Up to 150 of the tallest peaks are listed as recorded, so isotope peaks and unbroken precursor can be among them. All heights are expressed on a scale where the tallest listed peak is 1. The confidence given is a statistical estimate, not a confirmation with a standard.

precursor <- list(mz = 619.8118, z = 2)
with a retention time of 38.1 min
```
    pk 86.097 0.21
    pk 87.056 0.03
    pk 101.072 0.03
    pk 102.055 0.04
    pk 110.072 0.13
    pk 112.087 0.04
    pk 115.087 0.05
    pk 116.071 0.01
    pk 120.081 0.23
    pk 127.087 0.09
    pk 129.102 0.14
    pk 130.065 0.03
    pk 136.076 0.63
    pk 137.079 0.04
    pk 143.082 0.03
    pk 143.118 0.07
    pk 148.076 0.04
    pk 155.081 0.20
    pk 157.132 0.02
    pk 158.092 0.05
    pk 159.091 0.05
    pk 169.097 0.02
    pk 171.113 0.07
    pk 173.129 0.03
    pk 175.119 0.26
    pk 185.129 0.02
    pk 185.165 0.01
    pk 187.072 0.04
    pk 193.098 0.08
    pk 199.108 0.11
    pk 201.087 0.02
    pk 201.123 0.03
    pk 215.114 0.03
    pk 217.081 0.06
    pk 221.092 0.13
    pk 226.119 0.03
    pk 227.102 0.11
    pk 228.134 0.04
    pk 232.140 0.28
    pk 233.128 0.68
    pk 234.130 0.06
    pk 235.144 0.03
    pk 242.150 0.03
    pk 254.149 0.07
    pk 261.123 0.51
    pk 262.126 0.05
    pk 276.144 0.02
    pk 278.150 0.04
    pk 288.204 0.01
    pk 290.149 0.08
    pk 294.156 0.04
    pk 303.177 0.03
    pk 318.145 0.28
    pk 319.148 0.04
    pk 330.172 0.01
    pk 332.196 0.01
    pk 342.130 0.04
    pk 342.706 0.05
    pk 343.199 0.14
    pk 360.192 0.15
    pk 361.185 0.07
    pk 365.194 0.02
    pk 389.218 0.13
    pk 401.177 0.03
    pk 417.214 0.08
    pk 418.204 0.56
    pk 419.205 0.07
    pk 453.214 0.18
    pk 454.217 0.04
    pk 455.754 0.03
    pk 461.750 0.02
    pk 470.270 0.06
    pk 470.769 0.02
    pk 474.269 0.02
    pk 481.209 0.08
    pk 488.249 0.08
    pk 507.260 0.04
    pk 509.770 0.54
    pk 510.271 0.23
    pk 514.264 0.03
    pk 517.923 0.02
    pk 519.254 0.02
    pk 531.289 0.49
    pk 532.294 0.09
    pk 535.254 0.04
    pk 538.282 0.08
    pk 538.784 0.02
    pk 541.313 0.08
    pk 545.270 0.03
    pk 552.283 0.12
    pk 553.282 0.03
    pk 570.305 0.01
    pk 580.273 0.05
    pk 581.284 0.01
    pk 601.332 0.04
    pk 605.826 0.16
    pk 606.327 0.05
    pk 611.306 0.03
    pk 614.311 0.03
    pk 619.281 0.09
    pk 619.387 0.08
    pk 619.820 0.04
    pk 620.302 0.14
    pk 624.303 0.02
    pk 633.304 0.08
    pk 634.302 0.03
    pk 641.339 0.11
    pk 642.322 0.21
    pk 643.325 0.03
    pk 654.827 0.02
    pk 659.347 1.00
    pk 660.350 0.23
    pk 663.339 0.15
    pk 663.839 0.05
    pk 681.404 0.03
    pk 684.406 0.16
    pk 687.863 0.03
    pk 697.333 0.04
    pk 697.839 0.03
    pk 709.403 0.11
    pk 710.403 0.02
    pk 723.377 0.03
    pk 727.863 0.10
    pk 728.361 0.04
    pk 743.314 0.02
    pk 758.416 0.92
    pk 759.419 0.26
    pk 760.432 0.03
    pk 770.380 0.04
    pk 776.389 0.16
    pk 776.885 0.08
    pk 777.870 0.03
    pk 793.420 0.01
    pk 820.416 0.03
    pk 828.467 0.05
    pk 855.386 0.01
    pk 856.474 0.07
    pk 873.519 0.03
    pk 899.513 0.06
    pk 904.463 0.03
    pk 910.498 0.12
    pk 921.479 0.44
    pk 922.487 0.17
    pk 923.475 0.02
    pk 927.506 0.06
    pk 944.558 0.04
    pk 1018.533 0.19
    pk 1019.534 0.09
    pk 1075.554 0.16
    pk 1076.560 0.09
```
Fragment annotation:
m/z 175.119: y1
m/z 232.140: y2
m/z 361.185: y3
m/z 418.204: y4
m/z 531.289: y5
m/z 659.347: y6
m/z 758.416: y7
m/z 921.479: y8
m/z 1018.533: y9
m/z 509.770: y9++
m/z 1075.554: y10
m/z 538.282: y10++
m/z 221.092: b2
m/z 318.145: b3
m/z 481.209: b4
m/z 580.273: b5
m/z 158.092: y1-NH3
m/z 215.114: y2-NH3
m/z 401.177: y4-NH3
m/z 514.264: y5-NH3
m/z 641.339: y6-H2O
m/z 642.322: y6-NH3
m/z 193.098: a2
m/z 290.149: a3
m/z 453.214: a4
m/z 552.283: a5
m/z 127.087: GP-CO internal
m/z 143.118: LG-CO internal
m/z 155.081: GP internal
m/z 171.113: LG internal
m/z 187.072: GE internal
m/z 228.134: VQ internal
m/z 233.128: PY-CO internal
m/z 242.150: QL internal
m/z 261.123: PY internal
m/z 360.192: PYV internal
m/z 417.214: GPYV internal
m/z 488.249: PYVQ internal
m/z 601.332: PYVQL internal
m/z 86.097: imm(L/I)
m/z 101.072: imm(Q)
m/z 102.055: imm(E)
m/z 112.087: imm(R-NH3)
m/z 136.076: imm(Y)
m/z 137.079: imm(Y) iso1
m/z 234.130: PY-CO internal iso1
m/z 262.126: PY internal iso1
m/z 319.148: b3 iso1
m/z 419.205: y4 iso1
m/z 454.217: a4 iso1
m/z 510.271: y9++ iso1
m/z 532.294: y5 iso1
m/z 538.784: y10++ iso1
m/z 553.282: a5 iso1
m/z 643.325: y6-NH3 iso1
m/z 660.350: y6 iso1
m/z 759.419: y7 iso1
m/z 922.487: y8 iso1
m/z 1019.534: y9 iso1
m/z 1076.560: y10 iso1
Match: YGPYVQLGEGR
Match confidence: near certain
Explained intensity: 70%
Backbone bonds with an ion: 10 of 10
Protein match: DNA topoisomerase 1 (topA, Q0RBI4)
Protein positions: 699-709
Protein's organism: Frankia alni
Neutral mass: 1237.609 Da

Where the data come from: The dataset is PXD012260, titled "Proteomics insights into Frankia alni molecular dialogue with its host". Origin (species): Frankia alni ACN14a. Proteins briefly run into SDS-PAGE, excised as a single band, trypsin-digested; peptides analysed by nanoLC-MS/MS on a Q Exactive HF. Sample conditions: strain: ACN14a. Peptides were generated by digestion with trypsin.